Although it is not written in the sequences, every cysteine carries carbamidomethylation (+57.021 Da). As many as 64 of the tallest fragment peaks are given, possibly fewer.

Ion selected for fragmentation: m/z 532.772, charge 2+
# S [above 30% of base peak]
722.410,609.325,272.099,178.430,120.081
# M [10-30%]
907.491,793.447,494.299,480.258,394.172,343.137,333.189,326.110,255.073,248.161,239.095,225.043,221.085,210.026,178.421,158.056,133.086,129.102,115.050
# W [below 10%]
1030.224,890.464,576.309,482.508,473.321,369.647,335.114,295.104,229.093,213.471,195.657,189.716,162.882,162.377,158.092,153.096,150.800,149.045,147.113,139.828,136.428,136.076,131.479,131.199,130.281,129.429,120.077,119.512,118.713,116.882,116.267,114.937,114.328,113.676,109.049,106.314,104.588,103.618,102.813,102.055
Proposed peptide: [Carbamyl]-NNALDFVTK
Posterior probability: 80%
Measured neutral mass: 1063.529 Da
Fragment matches: 147.113 y(1) | 248.161 y(2) | 494.299 y(4) | 609.325 y(5) | 722.410 y(6) | 793.447 y(7) | 907.491 y(8) | 158.056 b(1) | 272.099 b(2) | 343.137 b(3) | 129.102 y(1)-H2O | 890.464 y(8)-NH3 | 255.073 b(2)-NH3 | 326.110 b(3)-NH3 | 120.081 imm. F

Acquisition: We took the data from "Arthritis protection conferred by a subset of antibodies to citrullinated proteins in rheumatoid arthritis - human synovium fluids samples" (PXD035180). Derived from Homo sapiens. Sample conditions: material: synovial fluid, immunoprecipitated; clinical group: rheumatoid arthritis. The proteins had been digested by trypsin. Instrument and fragmentation method: Orbitrap Fusion Lumos, HCD.